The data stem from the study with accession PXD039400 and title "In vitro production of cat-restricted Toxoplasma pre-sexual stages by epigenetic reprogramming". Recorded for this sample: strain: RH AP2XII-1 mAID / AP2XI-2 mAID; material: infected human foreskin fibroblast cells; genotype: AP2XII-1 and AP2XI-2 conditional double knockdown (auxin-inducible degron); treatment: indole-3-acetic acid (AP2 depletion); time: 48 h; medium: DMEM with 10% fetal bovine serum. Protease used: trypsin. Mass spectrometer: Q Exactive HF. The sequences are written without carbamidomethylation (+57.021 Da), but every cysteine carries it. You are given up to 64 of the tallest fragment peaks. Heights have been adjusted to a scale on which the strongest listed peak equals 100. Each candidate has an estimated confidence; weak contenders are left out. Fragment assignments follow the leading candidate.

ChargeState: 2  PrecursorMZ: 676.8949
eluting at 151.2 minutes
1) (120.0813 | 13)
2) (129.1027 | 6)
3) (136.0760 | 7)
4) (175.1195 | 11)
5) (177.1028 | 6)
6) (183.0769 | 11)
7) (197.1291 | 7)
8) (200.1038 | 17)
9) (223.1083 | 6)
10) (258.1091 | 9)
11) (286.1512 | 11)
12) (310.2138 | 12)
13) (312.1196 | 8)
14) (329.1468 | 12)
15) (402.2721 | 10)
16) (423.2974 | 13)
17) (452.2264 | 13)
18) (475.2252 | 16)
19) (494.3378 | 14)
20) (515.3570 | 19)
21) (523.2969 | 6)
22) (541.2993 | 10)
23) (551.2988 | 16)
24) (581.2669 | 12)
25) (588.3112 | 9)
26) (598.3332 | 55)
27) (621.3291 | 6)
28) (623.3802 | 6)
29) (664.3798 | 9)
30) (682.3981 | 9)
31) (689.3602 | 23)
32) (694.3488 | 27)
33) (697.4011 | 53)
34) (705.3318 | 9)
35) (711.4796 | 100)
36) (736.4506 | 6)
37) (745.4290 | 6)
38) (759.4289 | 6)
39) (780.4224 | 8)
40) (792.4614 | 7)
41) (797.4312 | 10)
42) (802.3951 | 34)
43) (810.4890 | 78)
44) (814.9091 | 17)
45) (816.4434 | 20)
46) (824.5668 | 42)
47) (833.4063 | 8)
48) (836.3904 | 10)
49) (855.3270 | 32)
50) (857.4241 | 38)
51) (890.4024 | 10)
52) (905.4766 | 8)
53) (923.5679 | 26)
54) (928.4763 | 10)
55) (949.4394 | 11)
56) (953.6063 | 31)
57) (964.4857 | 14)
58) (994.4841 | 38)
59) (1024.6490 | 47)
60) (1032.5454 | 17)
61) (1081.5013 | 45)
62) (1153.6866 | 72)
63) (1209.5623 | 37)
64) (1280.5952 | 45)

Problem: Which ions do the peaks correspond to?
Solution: y4 (402.2721) | y5 (515.3570) | y7 (711.4796) | y8 (824.5668) | y9 (953.6063) | y10 (1024.6490) | y11 (1153.6866) | b2 (200.1038) | b3 (329.1468) | y1-H2O (129.1027) | b2-NH3 (183.0769) | b3-NH3 (312.1196) | internal LPV (310.2138) | internal LPVL (423.2974) | internal PVLLA (494.3378)

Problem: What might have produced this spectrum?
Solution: AQEAELPVLLAAK
Match probability: 99%
Other contenders: none close

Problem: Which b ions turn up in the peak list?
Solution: b2 and b3.

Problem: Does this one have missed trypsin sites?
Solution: None.

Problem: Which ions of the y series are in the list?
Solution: y4, y5, y7, y8, y9, y10 and y11.

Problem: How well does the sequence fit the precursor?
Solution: With a calculated m/z of 676.8928, the error comes to +3.1 ppm.